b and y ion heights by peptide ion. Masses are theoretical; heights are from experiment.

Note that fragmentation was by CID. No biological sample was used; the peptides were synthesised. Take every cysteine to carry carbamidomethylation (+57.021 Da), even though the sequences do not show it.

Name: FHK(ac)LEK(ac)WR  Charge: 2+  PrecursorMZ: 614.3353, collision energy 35
175.119:10 = y1
285.135:500 = b2
361.198:90 = y2
455.240:400 = b3
472.272:50 = y6²⁺
531.304:180 = y3
540.801:350 = y7²⁺
568.324:140 = b4
660.346:250 = y4
697.367:110 = b5
773.430:519 = y5
867.472:90 = b6
943.536:999 = y6
1053.552:70 = b7
1080.595:10 = y7

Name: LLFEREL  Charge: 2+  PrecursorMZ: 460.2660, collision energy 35
227.175:300 = b2
347.182:100 = y5²⁺
374.244:40 = b3
394.719:30 = b6²⁺
403.724:20 = y6²⁺
417.246:40 = y3
503.286:10 = b4
546.288:100 = y4
659.388:10 = b5
693.357:999 = y5
788.430:30 = b6
806.441:30 = y6

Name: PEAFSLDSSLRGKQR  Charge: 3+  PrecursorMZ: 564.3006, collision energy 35
227.103:110 = b2
298.140:90 = b3
431.272:20 = y3
445.208:30 = b4
466.275:320 = y8²⁺
488.294:20 = y4
532.240:30 = b5
580.331:60 = y10²⁺
602.304:10 = b11²⁺
623.847:250 = y11²⁺
697.381:280 = y12²⁺
732.900:999 = y13²⁺
758.891:20 = b14²⁺
760.351:60 = b7
797.421:539 = y14²⁺

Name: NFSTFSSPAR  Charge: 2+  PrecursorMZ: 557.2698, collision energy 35
175.119:40 = y1
246.156:10 = y2
262.119:460 = b2
332.674:20 = y6²⁺
343.209:240 = y3
349.151:80 = b3
383.198:50 = y7²⁺
426.714:20 = y8²⁺
430.241:330 = y4
450.198:50 = b4
500.248:70 = y9²⁺
517.273:529 = y5
597.267:120 = b5
664.341:380 = y6
684.299:110 = b6
765.389:290 = y7
771.331:80 = b7
852.421:999 = y8
939.421:20 = b9

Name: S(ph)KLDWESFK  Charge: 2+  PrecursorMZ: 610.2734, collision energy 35
294.181:170 = y2
296.101:30 = b2
348.671:10 = y5²⁺
381.213:340 = y3
406.185:60 = y6²⁺
409.185:50 = b3
462.727:80 = y7²⁺
463.686:60 = b7²⁺
510.256:210 = y4
524.212:150 = b4
526.774:180 = y8²⁺
537.221:50 = b8²⁺
696.335:460 = y5
710.291:30 = b5
811.362:699 = y6
839.333:70 = b6
924.446:999 = y7
926.366:50 = b7
1073.434:30 = b8

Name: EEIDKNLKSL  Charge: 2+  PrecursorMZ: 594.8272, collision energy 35
219.134:333 = y2
259.092:266 = b2
347.229:333 = y3
465.785:400 = y8²⁺
485.764:200 = b8²⁺
487.203:67 = b4
529.280:999 = b9²⁺
530.306:533 = y9²⁺
574.356:133 = y5
702.451:400 = y6
729.341:133 = b6
817.478:266 = y7
842.425:266 = b7
930.562:266 = y8
970.520:400 = b8

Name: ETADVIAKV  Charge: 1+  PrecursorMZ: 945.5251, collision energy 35
302.135:22 = b3
317.218:122 = y3
417.162:178 = b4
430.302:211 = y4
516.230:488 = b5
529.371:411 = y5
629.314:621 = b6
644.398:189 = y6
700.351:999 = b7
715.435:89 = y7
816.483:144 = y8
828.446:466 = b8